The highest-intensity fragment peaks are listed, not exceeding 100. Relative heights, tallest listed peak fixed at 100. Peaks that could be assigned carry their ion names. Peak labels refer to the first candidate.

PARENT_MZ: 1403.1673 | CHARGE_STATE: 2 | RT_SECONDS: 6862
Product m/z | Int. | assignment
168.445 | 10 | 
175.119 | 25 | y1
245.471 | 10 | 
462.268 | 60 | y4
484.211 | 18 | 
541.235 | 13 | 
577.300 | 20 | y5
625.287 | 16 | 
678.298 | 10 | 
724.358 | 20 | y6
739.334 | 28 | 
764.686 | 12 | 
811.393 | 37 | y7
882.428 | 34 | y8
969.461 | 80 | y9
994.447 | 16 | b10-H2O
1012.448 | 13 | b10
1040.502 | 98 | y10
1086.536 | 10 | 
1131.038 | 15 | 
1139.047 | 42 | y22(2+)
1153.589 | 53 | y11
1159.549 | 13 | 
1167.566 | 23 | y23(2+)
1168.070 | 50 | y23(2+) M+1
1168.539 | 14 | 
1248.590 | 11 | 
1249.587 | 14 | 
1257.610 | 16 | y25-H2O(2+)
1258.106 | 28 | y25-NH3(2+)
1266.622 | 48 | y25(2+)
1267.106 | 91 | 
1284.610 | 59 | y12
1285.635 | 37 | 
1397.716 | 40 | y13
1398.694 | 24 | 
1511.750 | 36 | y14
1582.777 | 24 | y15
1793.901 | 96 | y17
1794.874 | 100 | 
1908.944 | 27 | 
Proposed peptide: WSPTGPGTNNPNANLMLASASFDSTVR, very high, 99%
Elemental formula: C120H185N35O41S
Mass error: +0.4 ppm
Matched intensity: 66%
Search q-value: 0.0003
Protein: F-box-like/WD repeat-containing protein TBL1XR1 (Tbl1xr1, Q8BHJ5)
Residues: 399-425
Precursor neutral mass: 2804.320 Da

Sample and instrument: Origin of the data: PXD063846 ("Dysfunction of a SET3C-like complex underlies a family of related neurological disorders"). Sample: Mus musculus. Digested with trypsin. The fragmentation method was HCD.